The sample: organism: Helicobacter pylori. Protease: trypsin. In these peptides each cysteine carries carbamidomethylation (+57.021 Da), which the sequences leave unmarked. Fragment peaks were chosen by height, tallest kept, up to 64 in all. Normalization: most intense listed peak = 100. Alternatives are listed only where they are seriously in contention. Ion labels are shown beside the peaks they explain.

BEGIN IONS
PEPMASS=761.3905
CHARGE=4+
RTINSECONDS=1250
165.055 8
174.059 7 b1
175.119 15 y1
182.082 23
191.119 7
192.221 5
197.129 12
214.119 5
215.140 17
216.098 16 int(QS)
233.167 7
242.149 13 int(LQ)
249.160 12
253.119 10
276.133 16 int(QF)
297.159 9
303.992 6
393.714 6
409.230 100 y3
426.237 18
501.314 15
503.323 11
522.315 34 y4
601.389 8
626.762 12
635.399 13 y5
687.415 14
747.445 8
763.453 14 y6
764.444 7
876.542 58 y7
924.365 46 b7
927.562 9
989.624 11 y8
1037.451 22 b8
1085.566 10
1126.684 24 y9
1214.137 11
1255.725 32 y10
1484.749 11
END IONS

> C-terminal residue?
Arginine, R.

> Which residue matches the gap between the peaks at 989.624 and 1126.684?
The spacing of 137.060 matches histidine (H), whose residue mass is 137.059.

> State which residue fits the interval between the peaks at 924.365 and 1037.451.
The gap amounts to 113.086; the matching residue is leucine or isoleucine (L/I) at residue mass 113.084.

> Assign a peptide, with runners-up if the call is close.
[+42.0106]-MEQNHQNLQSQFFIEHILQILPHR
Confidence in the match: secure, 99%

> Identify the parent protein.
3-hydroxyacyl-[acyl-carrier-protein] dehydratase FabZ (fabZ, A0A0J8JTU1, Helicobacter pylori), residues 1 to 24.

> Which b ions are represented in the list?
b1, b7 and b8.

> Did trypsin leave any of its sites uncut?
Missed cleavages: none.